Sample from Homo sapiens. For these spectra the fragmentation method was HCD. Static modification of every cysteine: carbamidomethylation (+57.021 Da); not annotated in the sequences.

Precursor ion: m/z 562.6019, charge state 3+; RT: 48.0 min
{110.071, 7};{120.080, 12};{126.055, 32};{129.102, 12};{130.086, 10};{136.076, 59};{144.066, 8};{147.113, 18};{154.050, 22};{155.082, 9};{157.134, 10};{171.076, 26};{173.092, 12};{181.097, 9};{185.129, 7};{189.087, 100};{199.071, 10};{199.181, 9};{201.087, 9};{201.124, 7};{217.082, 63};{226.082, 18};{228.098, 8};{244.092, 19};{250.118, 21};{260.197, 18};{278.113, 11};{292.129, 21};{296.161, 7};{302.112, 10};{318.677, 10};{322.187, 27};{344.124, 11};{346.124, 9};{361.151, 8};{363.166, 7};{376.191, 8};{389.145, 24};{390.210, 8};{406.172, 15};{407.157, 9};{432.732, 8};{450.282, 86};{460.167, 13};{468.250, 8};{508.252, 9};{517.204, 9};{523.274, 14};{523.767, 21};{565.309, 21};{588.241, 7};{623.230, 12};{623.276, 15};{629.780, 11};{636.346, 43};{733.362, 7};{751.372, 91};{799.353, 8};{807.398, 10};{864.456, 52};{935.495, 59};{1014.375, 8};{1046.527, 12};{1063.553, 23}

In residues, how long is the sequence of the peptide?
Residues: 14.

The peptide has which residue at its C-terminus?
Lysine, written K.

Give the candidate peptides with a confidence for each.
SEENYQALDADFRK
Conf.: good
Close rivals: none in contention

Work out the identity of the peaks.
147.113	y1
450.282	y3
565.309	y4
636.346	y5
318.677	y5++
751.372	y6
376.191	y6++
864.456	y7
432.732	y7++
935.495	y8
468.250	y8++
1063.553	y9
217.082	b2
346.124	b3
460.167	b4
623.230	b5
129.102	y1-H2O
130.086	y1-NH3
733.362	y6-H2O
1046.527	y9-NH3
523.274	y9-H2O++
523.767	y9-NH3++
199.071	b2-H2O
189.087	a2
157.134	int AL-CO
185.129	int AL
226.082	int EN-H2O
244.092	int EN
250.118	int NY-CO
278.113	int NY
292.129	int YQ
363.166	int YQA
389.145	int ENY-H2O
406.172	int NYQ
407.157	int ENY
120.080	F immonium
136.076	Y immonium

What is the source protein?
Cell division cycle 5-like protein (CDC5L, Q99459), residues 228 to 241.

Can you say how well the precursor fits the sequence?
Computed m/z 562.5970, giving +8.6 ppm error.